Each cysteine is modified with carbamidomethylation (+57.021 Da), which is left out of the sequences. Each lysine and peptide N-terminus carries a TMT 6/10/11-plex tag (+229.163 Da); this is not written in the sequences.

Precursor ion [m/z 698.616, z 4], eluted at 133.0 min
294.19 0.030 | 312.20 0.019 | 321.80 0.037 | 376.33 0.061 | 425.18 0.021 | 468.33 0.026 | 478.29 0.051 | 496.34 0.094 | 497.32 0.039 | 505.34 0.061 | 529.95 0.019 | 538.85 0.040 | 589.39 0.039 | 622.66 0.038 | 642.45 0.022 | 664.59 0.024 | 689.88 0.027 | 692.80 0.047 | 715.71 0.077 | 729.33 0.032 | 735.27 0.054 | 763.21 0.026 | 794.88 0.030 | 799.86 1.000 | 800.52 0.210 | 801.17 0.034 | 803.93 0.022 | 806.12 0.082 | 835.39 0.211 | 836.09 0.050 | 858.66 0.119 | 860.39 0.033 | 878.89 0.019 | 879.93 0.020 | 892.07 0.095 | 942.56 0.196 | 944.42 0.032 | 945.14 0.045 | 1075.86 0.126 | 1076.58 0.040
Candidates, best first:
#1 FPDLTVELNRWDTAFDHEK	99%
Elemental formula: C122[13C]8H193N29[15N]2O37
Calculated monoisotopic mass: 2790.4383 Da
Backbone bonds with an ion: 6 of 18
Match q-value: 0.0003
Assignments: 321.80: y3²⁺ | 376.33: y1 | 505.34: y2 | 538.85: y7²⁺ | 589.39: b3 | 642.45: y3 | 799.86: y18-H2O³⁺ | 801.17: b11²⁺ | 806.12: y18³⁺ or b18³⁺ | 858.66: b12²⁺ | 1075.86: b16²⁺ | 1076.58: y7

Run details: Organism(s): Homo sapiens. Proteins were proteolysed with trypsin. MS instrument: Orbitrap Fusion Lumos | fragmentation: CID. Expect fragment mass errors of up to 0.5 m/z.